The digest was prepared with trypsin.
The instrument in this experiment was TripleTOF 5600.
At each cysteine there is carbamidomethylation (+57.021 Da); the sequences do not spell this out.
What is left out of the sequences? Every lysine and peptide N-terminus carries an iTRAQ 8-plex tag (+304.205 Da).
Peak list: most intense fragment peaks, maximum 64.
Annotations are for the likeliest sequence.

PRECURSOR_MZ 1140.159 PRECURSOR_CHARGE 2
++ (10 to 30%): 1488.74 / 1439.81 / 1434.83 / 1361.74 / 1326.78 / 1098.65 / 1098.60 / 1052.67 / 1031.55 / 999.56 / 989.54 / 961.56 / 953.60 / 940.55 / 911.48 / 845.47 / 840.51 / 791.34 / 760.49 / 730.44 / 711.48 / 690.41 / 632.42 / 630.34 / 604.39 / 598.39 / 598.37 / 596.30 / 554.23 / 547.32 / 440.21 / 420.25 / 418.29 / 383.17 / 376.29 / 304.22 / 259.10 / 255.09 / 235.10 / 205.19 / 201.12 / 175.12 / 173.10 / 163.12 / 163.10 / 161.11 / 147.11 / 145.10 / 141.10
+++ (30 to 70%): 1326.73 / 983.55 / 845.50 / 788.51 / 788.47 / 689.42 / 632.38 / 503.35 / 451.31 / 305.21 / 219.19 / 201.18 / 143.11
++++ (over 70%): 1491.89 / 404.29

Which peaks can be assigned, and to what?
404.29: b1, 1491.89: y11, 451.31: y1, 503.35: b2, 788.47: b5, 632.38: y8-NH3²⁺, 845.50: b6, 689.42: b4, 376.29: a1, 760.49: a5, 840.51: y4, 711.48: y3, 1098.65: b9, 953.60: y5, 999.56: b8, 1052.67: y6, 604.39: a3, 1326.78: b11, 1434.83: y10, 598.39: y2

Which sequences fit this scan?
VVEGVGPGVEVIELFK
Confidence: almost certain